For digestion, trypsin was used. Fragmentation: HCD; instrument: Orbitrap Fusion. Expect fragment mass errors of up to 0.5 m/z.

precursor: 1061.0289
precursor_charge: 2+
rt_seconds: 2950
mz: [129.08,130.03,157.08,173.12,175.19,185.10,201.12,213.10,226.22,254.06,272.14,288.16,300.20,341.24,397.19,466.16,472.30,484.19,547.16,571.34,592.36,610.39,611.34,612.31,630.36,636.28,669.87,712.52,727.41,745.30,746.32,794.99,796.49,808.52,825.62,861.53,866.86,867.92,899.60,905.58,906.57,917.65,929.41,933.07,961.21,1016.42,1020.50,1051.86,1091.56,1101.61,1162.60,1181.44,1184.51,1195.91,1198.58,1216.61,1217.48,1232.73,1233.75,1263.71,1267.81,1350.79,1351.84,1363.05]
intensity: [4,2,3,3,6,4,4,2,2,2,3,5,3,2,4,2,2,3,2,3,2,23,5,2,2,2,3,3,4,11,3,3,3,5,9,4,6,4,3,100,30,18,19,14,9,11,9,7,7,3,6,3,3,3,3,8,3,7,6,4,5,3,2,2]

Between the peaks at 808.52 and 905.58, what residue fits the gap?
The interval measures 97.06 and matches proline (P), residue mass 97.05.

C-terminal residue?
The residue is arginine (R).

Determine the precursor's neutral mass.
Applying (m/z − 1.00728) × 2 yields 2120.043 Da.

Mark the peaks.
- y1, 175.19
- y5, 610.39
- y7, 808.52
- y8, 905.58
- y9, 1020.50
- y10, 1091.56
- y11, 1162.60
- y12, 1263.71
- y13, 1350.79
- y16++, 825.62
- y18++, 917.65
- y19++, 961.21
- b2, 201.12
- b5, 472.30
- b12, 1101.61
- b13, 1216.61
- y1-H2O, 157.08
- y5-H2O, 592.36
- b13-H2O, 1198.58
- a2, 173.12
- y5 isotope, 611.34
- y8 isotope, 906.57
- b13 isotope, 1217.48
- y13 isotope, 1351.84

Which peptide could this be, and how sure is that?
1. SLSPSPDSSTAADPPTPPQLR (99%)

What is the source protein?
Pleckstrin homology domain containing, family A member 5 (Plekha5, E9Q6H8), residues 1241 to 1261.

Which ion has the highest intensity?
It is y8 at m/z 905.58: the last 8 residues (PPTPPQLR), charge 1+.

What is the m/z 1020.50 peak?
m/z 1020.50 corresponds to y9, i.e. the last 9 residues (DPPTPPQLR), charge 1+.